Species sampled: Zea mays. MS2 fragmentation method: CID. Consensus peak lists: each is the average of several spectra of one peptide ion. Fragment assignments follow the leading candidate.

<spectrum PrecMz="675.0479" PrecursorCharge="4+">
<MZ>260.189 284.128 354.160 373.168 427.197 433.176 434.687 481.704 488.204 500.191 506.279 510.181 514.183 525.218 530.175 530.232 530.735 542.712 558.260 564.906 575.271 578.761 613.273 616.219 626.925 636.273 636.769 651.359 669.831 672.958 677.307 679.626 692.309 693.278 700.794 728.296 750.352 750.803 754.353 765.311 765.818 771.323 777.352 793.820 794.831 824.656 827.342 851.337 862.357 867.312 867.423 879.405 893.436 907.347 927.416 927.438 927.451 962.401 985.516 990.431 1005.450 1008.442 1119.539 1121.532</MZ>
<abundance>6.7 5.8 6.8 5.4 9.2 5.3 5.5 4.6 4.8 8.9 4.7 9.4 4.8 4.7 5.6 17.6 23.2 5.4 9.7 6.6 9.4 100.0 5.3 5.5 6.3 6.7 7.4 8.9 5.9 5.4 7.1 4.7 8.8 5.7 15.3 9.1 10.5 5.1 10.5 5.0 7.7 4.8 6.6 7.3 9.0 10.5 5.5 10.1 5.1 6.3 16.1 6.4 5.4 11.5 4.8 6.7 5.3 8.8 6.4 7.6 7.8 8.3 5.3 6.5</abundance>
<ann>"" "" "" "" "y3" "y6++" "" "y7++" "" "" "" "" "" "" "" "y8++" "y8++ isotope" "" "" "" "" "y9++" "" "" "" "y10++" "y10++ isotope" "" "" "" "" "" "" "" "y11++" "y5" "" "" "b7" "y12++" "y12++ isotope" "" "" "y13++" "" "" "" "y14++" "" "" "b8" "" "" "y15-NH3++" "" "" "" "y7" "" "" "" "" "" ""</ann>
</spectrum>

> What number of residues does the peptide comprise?
23 residues.

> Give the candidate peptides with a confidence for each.
LLPEGDELEDGEEDPPPHWDHDR
ID confidence: very strong, 99%

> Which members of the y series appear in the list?
y3, y5, y6, y7, y8, y9, y10, y11, y12, y13 and y14.

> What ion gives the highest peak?
The ion y9++ accounts for m/z 578.761: the last 9 residues (PPPHWDHDR), charge 2+.

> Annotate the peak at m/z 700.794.
The m/z 700.794 peak is y11++, meaning the last 11 residues (EDPPPHWDHDR), charge 2+.

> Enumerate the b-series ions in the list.
b7 and b8.